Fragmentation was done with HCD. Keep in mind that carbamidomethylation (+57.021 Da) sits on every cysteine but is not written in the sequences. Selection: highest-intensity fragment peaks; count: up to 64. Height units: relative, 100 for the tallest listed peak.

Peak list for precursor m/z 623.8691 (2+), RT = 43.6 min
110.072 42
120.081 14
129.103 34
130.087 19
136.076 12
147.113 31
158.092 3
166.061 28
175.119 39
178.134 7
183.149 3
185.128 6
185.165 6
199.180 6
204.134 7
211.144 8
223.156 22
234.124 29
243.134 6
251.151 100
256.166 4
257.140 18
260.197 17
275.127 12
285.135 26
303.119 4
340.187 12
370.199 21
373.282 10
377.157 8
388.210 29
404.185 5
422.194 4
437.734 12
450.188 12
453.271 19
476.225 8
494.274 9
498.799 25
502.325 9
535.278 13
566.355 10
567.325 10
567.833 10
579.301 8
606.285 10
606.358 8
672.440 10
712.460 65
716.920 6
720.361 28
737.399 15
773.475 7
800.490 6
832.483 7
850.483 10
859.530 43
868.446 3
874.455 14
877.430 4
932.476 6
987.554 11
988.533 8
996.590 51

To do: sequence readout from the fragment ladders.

The precursor ion at m/z 623.8691 carries charge 2+, so its neutral mass is 1245.724 Da.

y-ion ladder, read starting at the C-terminus, from H2O plus a proton (19.018):
y1 147.113: +128.095 = K
y2 260.197: +113.084 = L/I
y3 373.282: +113.085 = L/I
y4 502.325: +129.043 = E
y6 712.460: +210.135 = perhaps L/I + P (order unknown)
y7 859.530: +147.070 = F
y8 996.590: +137.060 = H
MH+ minus the last y ion: 250.14 = perhaps H + L/I (order unknown)

In the b series, reading runs from the N-terminus and begins at a proton (1.007):
b2 251.151: +250.144 = perhaps H + L/I (order unknown)
b3 388.210: +137.059 = H
b4 535.278: +147.068 = F
b? 874.455: +339.177 = an unread stretch
What remains between the final b ion and the whole peptide (MH+, less water)? 354.27 = an unread stretch

That gives {250.144}HF{210.135}ELLK; these steps do not settle the rest. Leu and Ile weigh the same, so both are written L.

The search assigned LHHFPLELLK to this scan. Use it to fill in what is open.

250.144 Da is LH, whose residues add up to 250.143.
210.135 Da is PL, whose residues add up to 210.137.
Peptide mass: 1245.723 Da (calculated).

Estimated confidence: 99%
Explained peaks:
imm(H) 110.072
imm(F) 120.081
y1-18 129.103
y1-17 130.087
y1 147.113
internal-PL-28 183.149
internal-PL 211.144
a2 223.156
internal-LE 243.134
b2 251.151
internal-HF-28 257.140
y2 260.197
internal-HH 275.127
internal-HF 285.135
internal-PLE 340.187
b3-18 370.199
y3 373.282
b3 388.210
internal-HHF 422.194
b7^2+ 437.734
internal-PLEL 453.271
b8^2+ 494.274
y8^2+ 498.799
y4 502.325
b4 535.278
internal-PLELL 566.355
y9^2+ 567.325
y6 712.460
y7 859.530
b7 874.455
y8 996.590